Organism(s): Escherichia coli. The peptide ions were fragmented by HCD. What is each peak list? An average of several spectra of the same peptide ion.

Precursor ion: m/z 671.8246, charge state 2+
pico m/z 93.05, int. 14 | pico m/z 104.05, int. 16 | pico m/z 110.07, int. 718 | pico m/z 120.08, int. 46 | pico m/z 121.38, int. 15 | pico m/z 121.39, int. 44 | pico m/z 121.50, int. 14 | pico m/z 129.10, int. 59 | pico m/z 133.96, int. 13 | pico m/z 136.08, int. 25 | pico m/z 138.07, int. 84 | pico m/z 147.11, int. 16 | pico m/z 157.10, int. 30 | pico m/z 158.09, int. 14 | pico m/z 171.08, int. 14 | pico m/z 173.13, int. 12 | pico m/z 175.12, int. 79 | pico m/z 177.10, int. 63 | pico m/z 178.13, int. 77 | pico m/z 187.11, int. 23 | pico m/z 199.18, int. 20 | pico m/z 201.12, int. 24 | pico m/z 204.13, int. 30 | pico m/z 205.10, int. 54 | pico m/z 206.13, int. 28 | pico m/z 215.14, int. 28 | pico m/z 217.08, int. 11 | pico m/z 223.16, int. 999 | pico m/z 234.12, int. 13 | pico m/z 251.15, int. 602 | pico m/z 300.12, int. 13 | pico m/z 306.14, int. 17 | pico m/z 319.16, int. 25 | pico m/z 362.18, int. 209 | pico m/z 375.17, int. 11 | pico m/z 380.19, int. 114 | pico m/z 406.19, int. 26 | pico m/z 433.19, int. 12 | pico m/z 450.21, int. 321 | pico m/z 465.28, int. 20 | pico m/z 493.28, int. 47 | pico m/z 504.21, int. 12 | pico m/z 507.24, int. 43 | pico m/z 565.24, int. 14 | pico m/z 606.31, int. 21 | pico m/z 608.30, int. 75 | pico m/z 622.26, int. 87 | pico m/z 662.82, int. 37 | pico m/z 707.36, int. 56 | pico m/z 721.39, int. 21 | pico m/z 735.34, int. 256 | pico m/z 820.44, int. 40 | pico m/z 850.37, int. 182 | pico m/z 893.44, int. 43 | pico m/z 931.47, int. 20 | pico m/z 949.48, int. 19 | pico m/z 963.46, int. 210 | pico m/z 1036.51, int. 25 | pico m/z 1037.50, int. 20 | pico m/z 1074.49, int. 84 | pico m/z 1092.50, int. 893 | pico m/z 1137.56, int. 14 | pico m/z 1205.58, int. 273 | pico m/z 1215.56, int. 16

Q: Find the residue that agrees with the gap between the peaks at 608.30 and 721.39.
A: The spacing comes out at 113.09. That corresponds to leucine or isoleucine (L/I), residue mass 113.08.

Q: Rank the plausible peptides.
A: HIEIDLGDSGMR
Confidence: 99%
Not ruled out: none in contention

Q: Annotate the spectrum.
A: 175.12 [y1]; 450.21 [y4]; 565.24 [y5]; 622.26 [y6]; 735.34 [y7]; 850.37 [y8]; 963.46 [y9]; 1092.50 [y10]; 1205.58 [y11]; 251.15 [b2]; 380.19 [b3]; 493.28 [b4]; 608.30 [b5]; 721.39 [b6]; 893.44 [b8]; 158.09 [y1-NH3]; 433.19 [y4-NH3]; 1074.49 [y10-H2O]; 362.18 [b3-H2O]; 223.16 [a2]; 465.28 [a4]; 662.82 [p-H2O++]; 104.05 [immonium M]; 110.07 [immonium H]

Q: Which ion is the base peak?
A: That's a2 at m/z 223.16, in other words the first 2 residues (HI), charge 1+, minus CO.

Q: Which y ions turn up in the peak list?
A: y1, y4, y5, y6, y7, y8, y9, y10 and y11.

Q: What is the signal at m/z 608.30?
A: m/z 608.30 is labelled b5, which refers to the first 5 residues (HIEID), charge 1+.

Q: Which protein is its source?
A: Sulfite reductase [NADPH] flavoprotein alpha-component (cysJ, P38038), residues 258 to 269.